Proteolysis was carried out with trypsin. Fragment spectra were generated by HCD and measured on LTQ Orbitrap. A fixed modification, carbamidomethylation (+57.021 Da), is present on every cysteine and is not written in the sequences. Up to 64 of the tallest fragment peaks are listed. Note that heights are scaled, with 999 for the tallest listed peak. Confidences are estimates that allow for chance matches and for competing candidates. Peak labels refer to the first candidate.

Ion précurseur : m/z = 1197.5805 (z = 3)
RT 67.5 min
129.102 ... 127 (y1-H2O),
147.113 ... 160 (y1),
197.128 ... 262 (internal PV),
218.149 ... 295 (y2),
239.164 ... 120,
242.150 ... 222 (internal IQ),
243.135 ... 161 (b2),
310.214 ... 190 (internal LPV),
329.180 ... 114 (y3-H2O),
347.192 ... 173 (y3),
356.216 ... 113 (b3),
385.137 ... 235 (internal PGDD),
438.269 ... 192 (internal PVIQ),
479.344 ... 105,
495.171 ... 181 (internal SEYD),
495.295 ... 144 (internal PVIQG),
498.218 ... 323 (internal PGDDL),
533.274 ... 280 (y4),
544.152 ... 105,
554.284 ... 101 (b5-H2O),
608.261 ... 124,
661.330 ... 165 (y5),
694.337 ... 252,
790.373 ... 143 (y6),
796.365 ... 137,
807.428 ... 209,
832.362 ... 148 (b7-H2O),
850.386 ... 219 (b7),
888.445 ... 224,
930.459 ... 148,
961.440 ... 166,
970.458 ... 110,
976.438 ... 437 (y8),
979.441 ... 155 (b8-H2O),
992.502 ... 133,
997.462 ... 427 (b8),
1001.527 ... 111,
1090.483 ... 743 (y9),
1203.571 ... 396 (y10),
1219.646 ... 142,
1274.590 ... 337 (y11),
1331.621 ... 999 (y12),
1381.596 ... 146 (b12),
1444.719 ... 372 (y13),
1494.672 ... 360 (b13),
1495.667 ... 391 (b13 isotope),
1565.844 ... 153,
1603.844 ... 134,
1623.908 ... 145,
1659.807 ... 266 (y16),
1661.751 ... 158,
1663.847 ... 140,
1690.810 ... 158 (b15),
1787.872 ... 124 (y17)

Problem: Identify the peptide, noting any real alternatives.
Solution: ELLSEYDFPGDDLPVIQGSALGALNGEEQWEAK
Assignment confidence: 99%
Could also be: none in contention

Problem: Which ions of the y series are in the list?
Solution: y1, y2, y3, y4, y5, y6, y8, y9, y10, y11, y12, y13, y16 and y17.